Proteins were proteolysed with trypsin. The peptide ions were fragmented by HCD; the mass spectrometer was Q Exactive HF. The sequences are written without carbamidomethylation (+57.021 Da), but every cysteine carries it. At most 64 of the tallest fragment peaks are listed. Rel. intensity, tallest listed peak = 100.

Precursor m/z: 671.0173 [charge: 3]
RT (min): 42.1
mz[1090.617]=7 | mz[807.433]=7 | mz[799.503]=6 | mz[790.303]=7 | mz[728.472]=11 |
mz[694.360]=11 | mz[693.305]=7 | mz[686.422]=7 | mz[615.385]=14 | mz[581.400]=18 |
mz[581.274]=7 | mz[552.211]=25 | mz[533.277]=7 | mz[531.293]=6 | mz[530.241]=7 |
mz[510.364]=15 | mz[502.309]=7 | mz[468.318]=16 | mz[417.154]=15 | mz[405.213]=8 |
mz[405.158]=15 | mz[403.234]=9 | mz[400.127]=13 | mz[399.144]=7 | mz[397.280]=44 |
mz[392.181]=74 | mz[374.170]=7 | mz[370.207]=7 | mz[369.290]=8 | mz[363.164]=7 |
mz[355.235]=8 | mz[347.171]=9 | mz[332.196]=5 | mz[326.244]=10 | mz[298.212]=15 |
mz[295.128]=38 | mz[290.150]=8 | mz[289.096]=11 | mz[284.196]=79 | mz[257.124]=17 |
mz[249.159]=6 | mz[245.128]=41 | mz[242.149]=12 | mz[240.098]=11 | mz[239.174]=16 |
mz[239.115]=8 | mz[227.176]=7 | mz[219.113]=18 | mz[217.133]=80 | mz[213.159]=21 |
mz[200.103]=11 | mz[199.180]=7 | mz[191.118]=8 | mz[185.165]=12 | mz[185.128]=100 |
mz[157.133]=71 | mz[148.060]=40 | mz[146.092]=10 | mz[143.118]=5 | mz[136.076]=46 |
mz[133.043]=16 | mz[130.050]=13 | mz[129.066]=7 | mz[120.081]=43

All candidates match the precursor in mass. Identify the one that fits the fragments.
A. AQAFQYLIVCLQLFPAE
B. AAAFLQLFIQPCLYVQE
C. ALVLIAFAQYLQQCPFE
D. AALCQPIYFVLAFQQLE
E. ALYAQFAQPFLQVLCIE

ALVLIAFAQYLQQCPFE, labeled C. b and y ion matches: 2 for A, 1 for B, 11 for C, 1 for D and 3 for E.

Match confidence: high
Fragment matches: immonium F 120.08, y1-H2O 130.05, immonium C(cam) 133.04, immonium Y 136.08, y1 148.06, a2 157.13, b2 185.13, int LV-CO 185.17, int AF-CO 191.12, int LI-CO 199.18, int AQ 200.10, int LV 213.16, int PF-CO 217.13, int AF 219.11, int LI 227.18, int LQ 242.15, int PF 245.13, int QQ 257.12, b3 284.20, int QC 289.10, int AFA 290.15, y2 295.13, int LIA 298.21, int LVL 326.24, int IAF 332.20, int FAQ 347.17, int AQY 363.16, int LQQ 370.21, y3-H2O 374.17, y3 392.18, b4 397.28, int IAFA 403.23, int CPF 405.16, int QYL 405.21, int QQC 417.15, b5 510.36, int LQQC 530.24, y4 552.21, b6 581.40, b7 728.47, b8 799.50